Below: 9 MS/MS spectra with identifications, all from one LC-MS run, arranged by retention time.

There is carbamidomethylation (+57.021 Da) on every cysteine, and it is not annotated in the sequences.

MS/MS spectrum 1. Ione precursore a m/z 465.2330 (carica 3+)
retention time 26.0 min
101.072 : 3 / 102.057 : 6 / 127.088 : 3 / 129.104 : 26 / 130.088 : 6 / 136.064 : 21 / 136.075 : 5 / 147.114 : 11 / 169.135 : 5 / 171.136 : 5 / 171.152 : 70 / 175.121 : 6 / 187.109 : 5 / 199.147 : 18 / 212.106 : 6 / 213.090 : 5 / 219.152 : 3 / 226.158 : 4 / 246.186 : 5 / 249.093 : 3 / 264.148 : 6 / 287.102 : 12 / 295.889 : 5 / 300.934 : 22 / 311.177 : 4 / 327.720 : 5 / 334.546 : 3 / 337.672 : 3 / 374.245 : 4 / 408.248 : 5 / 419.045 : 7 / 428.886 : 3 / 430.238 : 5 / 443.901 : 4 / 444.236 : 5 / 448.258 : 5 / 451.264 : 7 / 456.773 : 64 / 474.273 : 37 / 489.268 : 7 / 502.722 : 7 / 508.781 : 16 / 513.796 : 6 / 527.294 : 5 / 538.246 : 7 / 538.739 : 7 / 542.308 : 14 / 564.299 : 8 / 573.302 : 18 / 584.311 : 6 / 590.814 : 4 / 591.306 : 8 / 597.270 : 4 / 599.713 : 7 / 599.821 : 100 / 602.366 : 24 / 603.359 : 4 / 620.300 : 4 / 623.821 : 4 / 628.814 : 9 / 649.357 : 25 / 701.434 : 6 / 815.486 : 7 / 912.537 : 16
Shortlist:
#1 M(+15.99)TEDNGKLDQVK [90%]
Organism: Carnobacterium divergens
Neutral mass: 1392.677 Da
Residues the ladder does not order: N5-K7
Fragment ions:
- 101.07: Q immonium
- 102.06: E immonium
- 129.10: y1-H2O
- 130.09: y1-NH3
- 147.11: y1
- 246.19: y2
- 249.09: b2
- 374.25: y3
- 443.90: precursor-CH4SO^3
- 444.24: precursor-CH4SO^3 iso1
- 451.26: y8^2
- 489.27: y4
- 508.78: y9^2
- 564.30: y10-H2O^2
- 573.30: y10^2
- 602.37: y5
- 623.82: y11^2

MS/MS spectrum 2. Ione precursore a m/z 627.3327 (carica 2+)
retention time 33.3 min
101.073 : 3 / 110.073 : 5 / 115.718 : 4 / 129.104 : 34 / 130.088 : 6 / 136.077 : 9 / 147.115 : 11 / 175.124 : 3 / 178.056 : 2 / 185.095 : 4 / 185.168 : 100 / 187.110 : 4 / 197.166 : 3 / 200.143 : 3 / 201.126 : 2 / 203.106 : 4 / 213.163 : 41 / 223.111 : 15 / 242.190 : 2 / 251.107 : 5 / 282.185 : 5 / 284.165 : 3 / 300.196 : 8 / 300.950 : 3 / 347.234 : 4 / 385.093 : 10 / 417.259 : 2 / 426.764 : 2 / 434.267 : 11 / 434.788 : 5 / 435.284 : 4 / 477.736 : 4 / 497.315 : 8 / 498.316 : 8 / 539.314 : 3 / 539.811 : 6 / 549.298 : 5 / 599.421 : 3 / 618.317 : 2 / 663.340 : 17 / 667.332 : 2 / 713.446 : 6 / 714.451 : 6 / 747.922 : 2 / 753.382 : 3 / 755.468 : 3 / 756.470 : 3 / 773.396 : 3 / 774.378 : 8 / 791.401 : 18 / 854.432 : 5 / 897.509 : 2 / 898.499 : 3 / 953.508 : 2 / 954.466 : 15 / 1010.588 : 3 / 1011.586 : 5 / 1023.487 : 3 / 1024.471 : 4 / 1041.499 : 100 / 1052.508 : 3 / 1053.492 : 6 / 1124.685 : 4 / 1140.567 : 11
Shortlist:
#1 IVSYQNDSSLK [99%]
Organism: Carnobacterium divergens
Neutral mass: 1252.651 Da
Residues the ladder does not order: S9-L10
Fragment ions:
- 101.07: Q immonium
- 129.10: y1-H2O
- 130.09: y1-NH3
- 136.08: Y immonium
- 147.12: y1
- 185.17: a2
- 187.11: int. VS
- 201.13: int. SL
- 213.16: b2
- 223.11: int. SY-CO
- 242.19: y2-H2O
- 251.11: int. SY
- 282.19: b3-H2O
- 300.20: b3
- 347.23: y3
- 434.27: y4
- 477.74: y8^2
- 549.30: y5
- 663.34: y6
- 773.40: y7-H2O
- 774.38: y7-NH3
- 791.40: y7
- 954.47: y8
- 1023.49: y9-H2O
- 1024.47: y9-NH3
- 1041.50: y9
- 1140.57: y10

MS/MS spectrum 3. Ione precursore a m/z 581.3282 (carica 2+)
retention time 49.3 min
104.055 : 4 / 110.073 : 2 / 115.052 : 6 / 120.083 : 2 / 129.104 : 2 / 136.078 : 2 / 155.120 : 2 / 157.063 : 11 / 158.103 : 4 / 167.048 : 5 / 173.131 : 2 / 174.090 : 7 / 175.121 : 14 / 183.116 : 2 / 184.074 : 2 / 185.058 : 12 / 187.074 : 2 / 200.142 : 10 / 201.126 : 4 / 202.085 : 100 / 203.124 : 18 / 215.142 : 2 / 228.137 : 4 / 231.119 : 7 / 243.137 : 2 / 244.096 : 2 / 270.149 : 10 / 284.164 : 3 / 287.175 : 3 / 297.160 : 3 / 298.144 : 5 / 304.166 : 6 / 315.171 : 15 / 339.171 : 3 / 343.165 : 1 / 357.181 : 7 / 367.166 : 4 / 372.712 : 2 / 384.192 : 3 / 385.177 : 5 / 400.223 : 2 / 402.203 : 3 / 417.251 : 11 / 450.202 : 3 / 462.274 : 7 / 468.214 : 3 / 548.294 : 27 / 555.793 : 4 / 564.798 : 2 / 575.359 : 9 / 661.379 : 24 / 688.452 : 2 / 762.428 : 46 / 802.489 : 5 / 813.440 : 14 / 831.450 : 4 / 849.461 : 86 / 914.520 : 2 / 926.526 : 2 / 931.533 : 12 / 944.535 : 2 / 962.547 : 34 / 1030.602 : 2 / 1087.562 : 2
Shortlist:
#1 MVENLLSVTR [90%]
Neutral mass: 1160.642 Da
Residues the ladder does not order: N4-L5, S7-T9
Fragment ions:
- 104.06: M immonium
- 175.12: y1
- 203.12: a2
- 231.12: b2
- 462.27: y4
- 575.36: y5
- 802.49: y7
- 931.53: y8
- 1030.60: y9
Probably co-isolated: SNLSTLMLER/2 at m/z 582.32, with b2 202.09, y2 304.17, b3 315.17, b4 402.20, y3 417.25, y4 548.29, y5 661.38, y6 762.43, y7 849.46, y8 962.55

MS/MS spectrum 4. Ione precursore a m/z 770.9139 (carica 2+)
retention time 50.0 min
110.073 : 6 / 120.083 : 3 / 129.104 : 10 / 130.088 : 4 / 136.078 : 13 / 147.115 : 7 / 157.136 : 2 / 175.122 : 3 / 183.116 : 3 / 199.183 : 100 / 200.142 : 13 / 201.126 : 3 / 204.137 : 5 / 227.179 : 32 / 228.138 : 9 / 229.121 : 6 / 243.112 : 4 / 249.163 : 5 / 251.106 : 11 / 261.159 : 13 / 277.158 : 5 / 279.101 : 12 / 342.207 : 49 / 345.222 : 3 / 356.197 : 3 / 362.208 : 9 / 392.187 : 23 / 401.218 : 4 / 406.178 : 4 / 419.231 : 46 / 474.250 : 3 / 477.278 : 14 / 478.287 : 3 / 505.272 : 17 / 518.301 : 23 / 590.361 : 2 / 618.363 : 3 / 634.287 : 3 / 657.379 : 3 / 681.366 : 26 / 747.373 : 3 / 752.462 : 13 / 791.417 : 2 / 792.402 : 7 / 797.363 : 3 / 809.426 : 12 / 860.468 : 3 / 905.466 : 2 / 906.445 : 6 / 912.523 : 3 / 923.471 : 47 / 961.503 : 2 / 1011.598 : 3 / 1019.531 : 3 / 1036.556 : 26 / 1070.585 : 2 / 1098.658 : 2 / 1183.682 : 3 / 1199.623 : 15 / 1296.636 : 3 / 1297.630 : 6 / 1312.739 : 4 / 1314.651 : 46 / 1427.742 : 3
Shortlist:
#1 IIDYLNQYVGTGGK [99%]
Neutral mass: 1539.813 Da
Residues the ladder does not order: none
Fragment ions:
- 129.10: y1-H2O
- 130.09: y1-NH3
- 136.08: Y immonium
- 147.12: y1
- 199.18: a2
- 200.14: int. LN-CO
- 201.13: int. ID-CO
- 204.14: y2
- 227.18: b2
- 228.14: int. LN
- 229.12: int. ID
- 243.11: int. NQ
- 249.16: int. YL-CO
- 251.11: int. DY-CO
- 261.16: y3
- 277.16: int. YL
- 279.10: int. DY
- 342.21: b3
- 356.20: int. LNQ
- 362.21: y4
- 392.19: int. IDY
- 401.22: y5-H2O
- 406.18: int. NQY
- 419.23: y5
- 477.28: a4
- 505.27: b4
- 518.30: y6
- 590.36: a5
- 618.36: b5
- 681.37: y7
- 791.42: y8-H2O
- 792.40: y8-NH3
- 809.43: y8
- 860.47: b7
- 905.47: y9-H2O
- 906.45: y9-NH3
- 923.47: y9
- 1019.53: y10-NH3
- 1036.56: y10
- 1199.62: y11
- 1296.64: y12-H2O
- 1297.63: y12-NH3
- 1314.65: y12
- 1427.74: y13

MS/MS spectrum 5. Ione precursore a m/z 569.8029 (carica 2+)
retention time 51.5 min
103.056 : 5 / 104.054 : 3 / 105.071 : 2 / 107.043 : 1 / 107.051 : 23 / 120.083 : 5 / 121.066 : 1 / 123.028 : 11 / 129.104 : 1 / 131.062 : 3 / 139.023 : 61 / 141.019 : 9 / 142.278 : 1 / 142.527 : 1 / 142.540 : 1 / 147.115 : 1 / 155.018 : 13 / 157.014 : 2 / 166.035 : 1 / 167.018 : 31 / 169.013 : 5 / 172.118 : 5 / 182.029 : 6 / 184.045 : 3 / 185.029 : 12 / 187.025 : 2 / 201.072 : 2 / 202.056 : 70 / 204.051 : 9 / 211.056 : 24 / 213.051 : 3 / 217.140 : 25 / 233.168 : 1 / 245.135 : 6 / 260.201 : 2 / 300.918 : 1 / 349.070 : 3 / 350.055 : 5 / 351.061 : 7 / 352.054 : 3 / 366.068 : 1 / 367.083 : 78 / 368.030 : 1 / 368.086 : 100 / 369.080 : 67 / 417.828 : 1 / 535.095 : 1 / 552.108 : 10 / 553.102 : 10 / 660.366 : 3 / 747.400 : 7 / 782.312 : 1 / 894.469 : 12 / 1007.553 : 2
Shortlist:
#1 MLFSGEDVLK [85%]
Organism: Carnobacterium divergens
Neutral mass: 1137.591 Da
Residues the ladder does not order: G5-V8
Fragment ions:
- 104.05: M immonium
- 120.08: F immonium
- 129.10: y1-H2O
- 147.12: y1
- 217.14: a2
- 245.14: b2
- 260.20: y2
- 660.37: y6
- 747.40: y7
- 894.47: y8
- 1007.55: y9

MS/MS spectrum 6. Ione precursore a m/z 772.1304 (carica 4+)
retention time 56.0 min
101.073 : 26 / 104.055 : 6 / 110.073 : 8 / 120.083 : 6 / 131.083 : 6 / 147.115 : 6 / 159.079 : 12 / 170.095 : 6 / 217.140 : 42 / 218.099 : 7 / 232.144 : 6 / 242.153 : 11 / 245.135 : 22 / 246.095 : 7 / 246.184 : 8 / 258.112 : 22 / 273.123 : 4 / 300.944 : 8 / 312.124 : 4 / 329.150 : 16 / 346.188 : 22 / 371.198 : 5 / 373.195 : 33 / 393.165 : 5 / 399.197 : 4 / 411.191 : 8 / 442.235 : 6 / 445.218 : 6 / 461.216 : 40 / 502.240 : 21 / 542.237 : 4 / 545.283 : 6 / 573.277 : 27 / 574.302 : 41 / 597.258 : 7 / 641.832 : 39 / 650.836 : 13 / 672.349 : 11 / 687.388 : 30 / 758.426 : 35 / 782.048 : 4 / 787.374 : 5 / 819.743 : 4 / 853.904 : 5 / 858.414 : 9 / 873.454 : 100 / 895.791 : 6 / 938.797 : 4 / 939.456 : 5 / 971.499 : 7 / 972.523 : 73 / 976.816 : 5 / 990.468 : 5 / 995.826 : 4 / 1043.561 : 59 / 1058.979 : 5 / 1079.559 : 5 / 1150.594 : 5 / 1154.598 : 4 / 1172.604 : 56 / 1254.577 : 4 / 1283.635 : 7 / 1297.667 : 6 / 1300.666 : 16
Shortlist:
#1 TGNEDLIILHCLPAFHDAETEYGQDVK [90%]
Organism: Carnobacterium divergens
Neutral mass: 3084.492 Da
Residues the ladder does not order: T1-G2, E4-L9, C11-L12, P13-H16, D17-E19, T20-D25
Fragment ions:
- 101.07: Q immonium
- 110.07: H immonium
- 120.08: F immonium
- 131.08: a2
- 147.12: y1
- 159.08: b2
- 246.18: y2
- 273.12: b3
- 411.19: y7-NH3^2
- 545.28: b10-NH3^2
- 853.90: y15^2
- 939.46: y8
- 990.47: y17^2
- 1058.98: y18^2
- 1254.58: y11
Probably co-isolated: MLQEAVDALIDNGR/2 at m/z 772.90, with y2 232.14, b2 245.14, y3 346.19, b3 373.20, y4 461.22, b4 502.24, b5 573.28, y5 574.30, b6 672.35, y6 687.39, y7 758.43, b7 787.37, b8 858.41, y8 873.45, b9 971.50, y9 972.52, y10 1043.56, y11 1172.60, y12 1300.67

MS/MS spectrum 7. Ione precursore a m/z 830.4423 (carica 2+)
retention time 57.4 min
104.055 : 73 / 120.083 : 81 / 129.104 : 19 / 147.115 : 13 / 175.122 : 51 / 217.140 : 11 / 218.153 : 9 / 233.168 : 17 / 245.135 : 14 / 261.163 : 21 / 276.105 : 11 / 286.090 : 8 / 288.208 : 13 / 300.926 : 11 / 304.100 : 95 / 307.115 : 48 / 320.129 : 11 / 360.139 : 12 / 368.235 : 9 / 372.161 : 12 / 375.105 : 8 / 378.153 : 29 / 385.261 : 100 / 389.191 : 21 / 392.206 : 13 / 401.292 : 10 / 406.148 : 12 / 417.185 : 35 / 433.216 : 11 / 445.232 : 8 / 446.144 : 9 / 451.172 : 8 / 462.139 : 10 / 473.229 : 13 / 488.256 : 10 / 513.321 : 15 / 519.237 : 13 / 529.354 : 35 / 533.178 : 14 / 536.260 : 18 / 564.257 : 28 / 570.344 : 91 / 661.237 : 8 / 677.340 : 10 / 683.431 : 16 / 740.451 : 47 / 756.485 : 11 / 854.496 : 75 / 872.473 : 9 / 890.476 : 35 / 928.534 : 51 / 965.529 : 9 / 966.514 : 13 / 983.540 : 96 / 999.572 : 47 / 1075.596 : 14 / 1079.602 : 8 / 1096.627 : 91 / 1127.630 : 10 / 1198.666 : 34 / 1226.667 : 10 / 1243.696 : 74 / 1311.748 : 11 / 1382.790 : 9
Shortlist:
#1 GDMLFLENGIGQPIR [99%]
Neutral mass: 1658.870 Da
Residues the ladder does not order: G1-M3
Fragment ions:
- 104.06: M immonium
- 120.08: F immonium
- 175.12: y1
- 217.14: int. ML-CO
- 233.17: int. LF-CO
- 245.14: int. ML
- 261.16: int. LF
- 276.11: a3
- 286.09: b3-H2O
- 288.21: y2
- 304.10: b3
- 368.24: y3-NH3
- 385.26: y3
- 389.19: a4
- 392.21: int. MLF
- 417.19: b4
- 513.32: y4
- 536.26: a5
- 564.26: b5
- 570.34: y5
- 677.34: b6
- 683.43: y6
- 740.45: y7
- 854.50: y8
- 965.53: y9-H2O
- 966.51: y9-NH3
- 983.54: y9
- 1079.60: y10-NH3
- 1096.63: y10
- 1226.67: y11-NH3
- 1243.70: y11

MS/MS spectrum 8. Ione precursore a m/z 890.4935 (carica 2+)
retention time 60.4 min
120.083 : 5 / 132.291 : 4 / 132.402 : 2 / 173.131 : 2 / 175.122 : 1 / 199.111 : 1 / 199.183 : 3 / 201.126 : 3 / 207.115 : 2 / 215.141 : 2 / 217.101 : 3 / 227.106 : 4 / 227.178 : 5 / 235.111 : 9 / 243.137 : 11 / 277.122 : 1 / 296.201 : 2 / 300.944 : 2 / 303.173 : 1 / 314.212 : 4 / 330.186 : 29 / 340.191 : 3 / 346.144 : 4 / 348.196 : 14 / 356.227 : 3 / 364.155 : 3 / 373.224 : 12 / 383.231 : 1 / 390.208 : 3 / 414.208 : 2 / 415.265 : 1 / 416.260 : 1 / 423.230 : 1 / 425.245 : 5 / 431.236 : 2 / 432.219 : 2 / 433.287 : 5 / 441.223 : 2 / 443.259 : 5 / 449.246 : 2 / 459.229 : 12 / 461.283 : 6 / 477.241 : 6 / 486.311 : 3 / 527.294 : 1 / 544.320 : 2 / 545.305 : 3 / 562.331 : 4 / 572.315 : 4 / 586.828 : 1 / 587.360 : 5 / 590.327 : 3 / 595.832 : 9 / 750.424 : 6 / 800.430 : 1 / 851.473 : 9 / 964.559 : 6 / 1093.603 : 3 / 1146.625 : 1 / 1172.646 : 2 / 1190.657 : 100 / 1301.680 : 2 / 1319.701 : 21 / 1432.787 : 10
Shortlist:
#1 FSILEPELTYTLPTR [99%]
Neutral mass: 1778.972 Da
Residues the ladder does not order: F1-S2, P13-T14
Fragment ions:
- 120.08: F immonium
- 173.13: int. SI-CO
- 175.12: y1
- 199.11: int. PT
- 199.18: int. IL-CO
- 201.13: int. SI
- 207.12: a2
- 215.14: int. LT
- 217.10: b2-H2O
- 227.11: int. EP
- 227.18: int. IL
- 235.11: b2
- 243.14: int. LE
- 296.20: int. SIL-H2O
- 314.21: int. SIL
- 330.19: b3-H2O
- 340.19: int. LEP
- 348.20: b3
- 373.22: y3
- 433.29: a4
- 443.26: int. SILE
- 461.28: b4
- 486.31: y4
- 562.33: a5
- 572.32: b5-H2O
- 586.83: y10-H2O^2
- 587.36: y5
- 590.33: b5
- 595.83: y10^2
- 750.42: y6
- 851.47: y7
- 964.56: y8
- 1093.60: y9
- 1172.65: y10-H2O
- 1190.66: y10
- 1301.68: y11-H2O
- 1319.70: y11
- 1432.79: y12

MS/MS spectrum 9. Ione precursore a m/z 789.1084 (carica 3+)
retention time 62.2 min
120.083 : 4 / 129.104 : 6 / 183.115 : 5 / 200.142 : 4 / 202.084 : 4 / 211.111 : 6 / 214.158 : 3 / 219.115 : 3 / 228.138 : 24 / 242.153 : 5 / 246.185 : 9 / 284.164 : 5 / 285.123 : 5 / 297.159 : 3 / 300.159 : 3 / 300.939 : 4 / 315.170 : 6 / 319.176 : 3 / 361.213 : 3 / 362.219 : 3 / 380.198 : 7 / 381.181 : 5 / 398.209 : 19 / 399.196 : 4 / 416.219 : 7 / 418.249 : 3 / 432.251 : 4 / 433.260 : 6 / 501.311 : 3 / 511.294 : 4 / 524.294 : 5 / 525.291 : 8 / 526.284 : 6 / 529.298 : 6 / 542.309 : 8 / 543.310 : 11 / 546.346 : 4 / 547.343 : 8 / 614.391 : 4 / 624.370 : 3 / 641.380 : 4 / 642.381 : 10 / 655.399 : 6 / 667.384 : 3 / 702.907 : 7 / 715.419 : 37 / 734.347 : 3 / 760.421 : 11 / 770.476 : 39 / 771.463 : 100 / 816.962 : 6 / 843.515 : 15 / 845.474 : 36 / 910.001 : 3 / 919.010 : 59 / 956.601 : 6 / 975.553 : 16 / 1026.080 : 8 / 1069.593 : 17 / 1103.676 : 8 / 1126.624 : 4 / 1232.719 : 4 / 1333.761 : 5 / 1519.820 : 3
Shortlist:
#1 INSTIFGIDATEFLKPSIVSGR [99%]
Organism: Carnobacterium divergens
Neutral mass: 2364.303 Da
Residues the ladder does not order: P16-I18, S20-R22
Fragment ions:
- 120.08: F immonium
- 200.14: a2
- 202.08: int. NS
- 211.11: b2-NH3
- 228.14: b2
- 297.16: b3-H2O
- 300.16: int. IDA
- 315.17: b3
- 319.18: y3
- 398.21: b4-H2O
- 399.20: b4-NH3
- 416.22: b4
- 418.25: y4
- 511.29: b5-H2O
- 667.38: y12^2
- 702.91: y13^2
- 715.42: y7
- 760.42: y14^2
- 816.96: y15^2
- 843.52: y8
- 845.47: y16^2
- 910.00: y17-H2O^2
- 919.01: y17^2
- 956.60: y9
- 975.55: y18^2
- 1026.08: y19^2
- 1069.59: y20^2
- 1103.68: y10
- 1126.62: y21^2
- 1232.72: y11
- 1333.76: y12
- 1519.82: y14

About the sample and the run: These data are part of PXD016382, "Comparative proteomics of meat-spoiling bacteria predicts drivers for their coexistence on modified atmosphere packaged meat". Protease: trypsin. Acquisition details: instrument Q Exactive HF-X, fragmentation HCD.